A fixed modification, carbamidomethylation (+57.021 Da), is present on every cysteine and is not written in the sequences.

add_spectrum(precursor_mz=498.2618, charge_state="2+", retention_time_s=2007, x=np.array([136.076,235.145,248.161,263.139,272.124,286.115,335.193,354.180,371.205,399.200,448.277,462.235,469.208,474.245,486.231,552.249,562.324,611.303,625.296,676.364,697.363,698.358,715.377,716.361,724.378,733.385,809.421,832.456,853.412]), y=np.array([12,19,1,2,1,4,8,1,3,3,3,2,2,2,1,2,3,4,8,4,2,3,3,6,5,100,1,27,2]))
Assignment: YVGNNISTK [99%]
Elemental formula: C43H70N12O15; Calculated monoisotopic mass: 994.5084 Da; Precursor mass error: +0.7 ppm; Matched intensity: 83%; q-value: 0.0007; Organism: Homo sapiens; Measured neutral mass: 994.509 Da; Order not fixed by the main ion series: T8-K9
Assigned peaks: y7 733.385, y8 832.456, a2 235.145, Imm-Y 136.076, y3 335.193, y7-NH3 716.361, y6 676.364, internal GNN 286.115, internal GNNI 399.200, y5 562.324, y7-H2O 715.377, y4 448.277, b2 263.139, y2 248.161

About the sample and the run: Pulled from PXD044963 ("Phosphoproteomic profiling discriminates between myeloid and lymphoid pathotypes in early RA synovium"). The biological source of the sample is Homo sapiens. Sample conditions: material: synovial tissue biopsy; clinical group: rheumatoid arthritis, lymphoid pathotype; treatment: none (treatment-naive); extract: total proteome. For digestion, trypsin was used. The experiment used Q Exactive as its mass spectrometer.